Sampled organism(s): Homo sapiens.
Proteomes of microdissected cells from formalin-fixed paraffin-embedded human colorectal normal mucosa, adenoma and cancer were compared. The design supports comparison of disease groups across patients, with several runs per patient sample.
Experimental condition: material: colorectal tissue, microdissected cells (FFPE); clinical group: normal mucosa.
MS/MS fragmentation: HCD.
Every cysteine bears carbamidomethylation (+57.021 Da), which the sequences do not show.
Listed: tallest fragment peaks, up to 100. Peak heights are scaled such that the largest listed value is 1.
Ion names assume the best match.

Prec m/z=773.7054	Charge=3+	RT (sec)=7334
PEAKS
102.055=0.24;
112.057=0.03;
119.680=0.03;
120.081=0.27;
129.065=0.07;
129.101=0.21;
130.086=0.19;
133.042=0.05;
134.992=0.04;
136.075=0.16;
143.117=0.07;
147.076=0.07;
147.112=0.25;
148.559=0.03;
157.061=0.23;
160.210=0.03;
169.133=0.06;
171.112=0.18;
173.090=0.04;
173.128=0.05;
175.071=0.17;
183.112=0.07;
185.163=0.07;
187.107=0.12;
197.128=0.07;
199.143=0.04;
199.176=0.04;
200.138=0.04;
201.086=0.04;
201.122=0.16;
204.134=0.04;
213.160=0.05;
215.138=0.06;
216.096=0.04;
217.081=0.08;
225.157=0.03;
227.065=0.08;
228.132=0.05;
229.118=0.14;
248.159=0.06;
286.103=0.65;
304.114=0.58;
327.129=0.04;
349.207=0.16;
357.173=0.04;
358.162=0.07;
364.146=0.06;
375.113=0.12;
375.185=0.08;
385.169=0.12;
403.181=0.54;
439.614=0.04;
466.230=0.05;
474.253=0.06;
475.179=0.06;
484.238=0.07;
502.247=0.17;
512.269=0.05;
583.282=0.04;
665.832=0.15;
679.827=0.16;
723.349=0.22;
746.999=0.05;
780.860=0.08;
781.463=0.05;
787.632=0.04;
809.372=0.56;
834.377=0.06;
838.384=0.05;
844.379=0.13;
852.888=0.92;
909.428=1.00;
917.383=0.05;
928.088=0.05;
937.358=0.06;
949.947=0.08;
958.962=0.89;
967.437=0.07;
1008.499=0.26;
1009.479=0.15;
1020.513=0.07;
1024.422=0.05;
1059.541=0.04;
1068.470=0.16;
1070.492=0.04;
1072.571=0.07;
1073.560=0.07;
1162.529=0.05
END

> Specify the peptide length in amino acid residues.
It contains 20 residues.

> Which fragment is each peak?
147.112 is y1; 248.159 is y2; 349.207 is y3; 512.269 is y4; 781.463 is y6; 1072.571 is y8; 665.832 is y10 2+; 723.349 is y11 2+; 780.860 is y12 2+; 809.372 is y13 2+; 852.888 is y14 2+; 909.428 is y15 2+; 958.962 is y16 2+; 1008.499 is y17 2+; 175.071 is b2; 304.114 is b3; 403.181 is b4; 502.247 is b5; 129.101 is y1-H2O; 130.086 is y1-NH3; 844.379 is y14-NH3 2+; 949.947 is y16-H2O 2+; 157.061 is b2-H2O; 286.103 is b3-H2O; 385.169 is b4-H2O; 484.238 is b5-H2O; 147.076 is a2; 375.185 is a4; 474.253 is a5; 173.128 is internal-LS-CO; 183.112 is internal-LS-H2O; 185.163 is internal-VL-CO; 199.143 is internal-VV; 201.122 is internal-LS; 213.160 is internal-VL; 217.081 is internal-SE; 229.118 is internal-EV; 375.113 is internal-SGDD; 102.055 is E immonium; 136.075 is Y immonium

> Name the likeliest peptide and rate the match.
SSEVVLSGDDEEYQRIYTTK (prob. 99%)